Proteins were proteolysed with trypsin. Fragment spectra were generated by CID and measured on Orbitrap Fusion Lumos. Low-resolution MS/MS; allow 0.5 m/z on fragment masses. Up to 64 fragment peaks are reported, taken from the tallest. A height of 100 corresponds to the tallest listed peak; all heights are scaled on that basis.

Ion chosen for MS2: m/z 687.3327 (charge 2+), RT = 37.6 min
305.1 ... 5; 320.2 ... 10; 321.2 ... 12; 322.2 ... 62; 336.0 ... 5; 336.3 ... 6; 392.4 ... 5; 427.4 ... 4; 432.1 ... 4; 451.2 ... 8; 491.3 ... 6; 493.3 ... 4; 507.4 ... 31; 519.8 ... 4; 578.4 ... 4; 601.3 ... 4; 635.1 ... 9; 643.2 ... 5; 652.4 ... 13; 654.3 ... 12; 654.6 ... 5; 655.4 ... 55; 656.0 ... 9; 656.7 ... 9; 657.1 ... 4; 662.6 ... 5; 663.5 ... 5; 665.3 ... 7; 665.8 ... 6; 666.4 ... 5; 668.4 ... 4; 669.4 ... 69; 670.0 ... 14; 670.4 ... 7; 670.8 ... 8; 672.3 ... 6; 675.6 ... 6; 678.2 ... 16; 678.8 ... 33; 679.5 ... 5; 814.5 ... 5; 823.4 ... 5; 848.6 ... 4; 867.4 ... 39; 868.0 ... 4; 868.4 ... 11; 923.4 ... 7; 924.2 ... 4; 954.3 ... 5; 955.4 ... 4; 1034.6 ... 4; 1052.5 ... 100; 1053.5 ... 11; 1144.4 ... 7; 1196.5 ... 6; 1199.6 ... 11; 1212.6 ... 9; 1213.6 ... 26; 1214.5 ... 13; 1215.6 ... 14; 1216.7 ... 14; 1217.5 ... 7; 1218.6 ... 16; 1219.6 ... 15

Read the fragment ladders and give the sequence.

In neutral form, the 2+ precursor at m/z 687.3327 has a mass of 1372.651 Da.

The y ions, taken from the C-terminus, build up from water plus a proton (19.018):
y2 322.2: +303.2 = perhaps F + R, or M(+15.99) + R (order unknown)
y? 652.4: +330.2 = unidentified residues
y? 867.4: +215.0 = perhaps N + T, or Q + S (order unknown)
Whole peptide (MH+) minus the last y ion: 506.3 = perhaps A + M, or D + S, or T + T, after taking off the terminal +304.21 (order unknown)

Stepping through the b ions from the N-terminus, beginning from a proton (1.007):
b1 392.4: +391.4 = S with the terminal +304.21
b2 507.4: +115.0 = D
b3 578.4: +71.0 = A
b4 665.3: +86.9 = S
b6 823.4: +158.1 = perhaps A + S, or G + T (order unknown)
b8 1052.5: +229.1 = perhaps D + N, or Q + T (order unknown)
b9 1199.6: +147.1 = F
From the last b ion up to MH+ less water: 156.0 = R

Given the precursor mass, the b ion at 665.3 and the y ion at 652.4 break bonds that are 57.0 apart: G
Given the precursor mass, the b ion at 823.4 and the y ion at 652.4 break bonds that are 101.1 apart: T

Result: (tmtpro)-SDASGT[gap 229.1]FR, incomplete where a mass is shown.

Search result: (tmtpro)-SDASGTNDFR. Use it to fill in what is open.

229.1 = ND (calculated 229.070)
Total: 1372.654 Da calculated, 1372.651 Da from the precursor.

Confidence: 99%
Peak labels: 322.2 y2, 392.4 b1, 507.4 b2, 578.4 b3, 652.4 y5, 665.3 b4, 678.8 p-H2O^2, 823.4 b6, 867.4 y8, 1034.6 b8-H2O, 1052.5 b8, 1053.5 b8 13C, 1199.6 b9